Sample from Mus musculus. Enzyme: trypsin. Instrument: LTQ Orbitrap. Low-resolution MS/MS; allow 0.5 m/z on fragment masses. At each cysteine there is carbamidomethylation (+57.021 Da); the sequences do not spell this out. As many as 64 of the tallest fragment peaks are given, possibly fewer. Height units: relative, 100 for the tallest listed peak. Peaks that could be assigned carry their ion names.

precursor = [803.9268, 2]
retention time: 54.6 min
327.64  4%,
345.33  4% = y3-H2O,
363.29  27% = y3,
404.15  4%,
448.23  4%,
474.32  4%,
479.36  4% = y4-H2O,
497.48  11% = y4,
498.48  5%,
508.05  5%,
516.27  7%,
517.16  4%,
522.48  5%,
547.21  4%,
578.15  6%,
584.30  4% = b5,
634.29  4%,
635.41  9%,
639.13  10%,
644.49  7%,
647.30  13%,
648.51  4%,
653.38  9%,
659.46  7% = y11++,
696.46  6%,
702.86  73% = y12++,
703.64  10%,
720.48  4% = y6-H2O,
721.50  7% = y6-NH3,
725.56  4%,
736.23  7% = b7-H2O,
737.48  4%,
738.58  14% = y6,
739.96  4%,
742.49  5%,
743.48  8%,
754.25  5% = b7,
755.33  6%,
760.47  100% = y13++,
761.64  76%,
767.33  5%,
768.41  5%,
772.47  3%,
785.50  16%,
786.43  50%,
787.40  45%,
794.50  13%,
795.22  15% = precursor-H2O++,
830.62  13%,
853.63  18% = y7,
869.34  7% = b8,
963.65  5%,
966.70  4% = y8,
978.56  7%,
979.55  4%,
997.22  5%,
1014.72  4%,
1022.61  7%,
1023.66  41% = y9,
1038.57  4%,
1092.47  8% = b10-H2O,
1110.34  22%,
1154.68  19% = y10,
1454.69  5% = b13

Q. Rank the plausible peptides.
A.
#1 SDSYMGLDQIK(+6.02)PLK(+6.02), high, 99%

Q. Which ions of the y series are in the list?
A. y3, y4, y6, y7, y8, y9, y10, y11, y12 and y13.

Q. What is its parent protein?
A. Translocation protein SEC63 homolog (Sec63, Q8VHE0), residues 700 to 713.

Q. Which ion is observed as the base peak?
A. The ion at m/z 760.47 is y13++, corresponding to the last 13 residues (DSYMGLDQIKPLK), charge 2+.

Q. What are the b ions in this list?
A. b5, b7, b8 and b13.